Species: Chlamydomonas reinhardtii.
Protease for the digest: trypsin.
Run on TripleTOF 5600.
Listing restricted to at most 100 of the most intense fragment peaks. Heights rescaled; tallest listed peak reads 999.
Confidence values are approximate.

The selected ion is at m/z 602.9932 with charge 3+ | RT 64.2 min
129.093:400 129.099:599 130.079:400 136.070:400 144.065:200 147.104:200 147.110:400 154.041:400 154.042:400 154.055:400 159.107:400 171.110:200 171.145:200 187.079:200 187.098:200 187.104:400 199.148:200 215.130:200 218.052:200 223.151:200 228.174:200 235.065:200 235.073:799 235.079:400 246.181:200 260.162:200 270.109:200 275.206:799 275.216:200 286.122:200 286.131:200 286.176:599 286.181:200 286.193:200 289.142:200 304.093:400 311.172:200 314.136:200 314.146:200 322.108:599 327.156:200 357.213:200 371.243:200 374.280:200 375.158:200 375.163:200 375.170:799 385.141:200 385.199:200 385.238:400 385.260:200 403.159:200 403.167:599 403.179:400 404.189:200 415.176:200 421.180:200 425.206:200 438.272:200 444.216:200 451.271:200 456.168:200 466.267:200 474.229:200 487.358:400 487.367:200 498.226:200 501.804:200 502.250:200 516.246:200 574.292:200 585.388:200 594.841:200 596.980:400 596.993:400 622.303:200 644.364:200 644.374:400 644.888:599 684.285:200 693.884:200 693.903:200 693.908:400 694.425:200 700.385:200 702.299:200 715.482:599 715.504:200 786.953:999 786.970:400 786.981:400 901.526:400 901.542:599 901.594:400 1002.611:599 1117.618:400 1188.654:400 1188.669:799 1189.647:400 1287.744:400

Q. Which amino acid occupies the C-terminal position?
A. It is lysine (K).

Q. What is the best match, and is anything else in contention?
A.
* SM[Oxidation]SVVVADTGELDLVKK | 0.99

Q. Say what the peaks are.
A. b2 235.073; y2 275.206; internal SVV 286.176; b3-H2O 304.093; b3 322.108; y3 374.280; b4-H2O 403.167; b4 421.180; y8^2 451.271; y4 487.358; y9^2 501.804; y11^2 594.841; p-H2O^3 596.980; y12^2 644.364; y13^2 693.903; y6 715.482; y15^2 786.953; y8 901.542; y10 1117.618; y11 1188.654; y11 13C 1189.647; y12 1287.744